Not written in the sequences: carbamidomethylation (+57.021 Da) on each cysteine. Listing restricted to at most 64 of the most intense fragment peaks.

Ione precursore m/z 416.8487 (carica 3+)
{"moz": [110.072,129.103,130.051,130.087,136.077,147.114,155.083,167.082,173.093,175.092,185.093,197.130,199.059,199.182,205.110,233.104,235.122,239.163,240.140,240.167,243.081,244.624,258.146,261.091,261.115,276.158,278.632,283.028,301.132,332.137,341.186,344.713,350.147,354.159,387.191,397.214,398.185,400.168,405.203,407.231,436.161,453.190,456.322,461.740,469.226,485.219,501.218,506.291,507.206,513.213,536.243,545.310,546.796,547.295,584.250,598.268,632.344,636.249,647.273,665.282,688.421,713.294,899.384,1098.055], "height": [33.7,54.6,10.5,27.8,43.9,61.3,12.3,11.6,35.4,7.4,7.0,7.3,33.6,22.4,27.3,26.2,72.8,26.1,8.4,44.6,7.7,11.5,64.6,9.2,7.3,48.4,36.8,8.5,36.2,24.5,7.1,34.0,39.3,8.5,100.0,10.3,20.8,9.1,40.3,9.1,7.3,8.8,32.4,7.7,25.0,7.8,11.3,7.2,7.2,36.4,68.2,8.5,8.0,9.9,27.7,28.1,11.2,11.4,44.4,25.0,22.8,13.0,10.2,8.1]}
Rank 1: DPHYAEMEEK, confident
Mods: none; Formula: C53H77N13O20S; Error: +9.1 ppm; Matched intensity: 63%; Protein: Chromodomain-helicase-DNA-binding protein 3 (CHD3, Q12873); Protein positions: 611-620; Protein's organism: Homo sapiens; Precursor neutral mass: 1247.524 Da
Fragment ions:
ion	m/z
Imm-H	110.072
y1-H2O	129.103
y1-NH3	130.087
Imm-Y	136.077
y1	147.114
a2	185.093
int. PH	235.122
int. EM-H2O	243.081
y2-H2O	258.146
int. EM	261.091
y2	276.158
int. HY	301.132
b3-H2O	332.137
b3	350.147
y3-H2O	387.191
int. PHY	398.185
y3	405.203
int. PHYA	469.226
a4	485.219
b4	513.213
y4	536.243
b5	584.250
int. PHYAE	598.268
y5-H2O	647.273
y5	665.282
b6	713.294
y7	899.384

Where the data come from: Organism of origin: Homo sapiens. Digested with trypsin. Acquired with HCD fragmentation.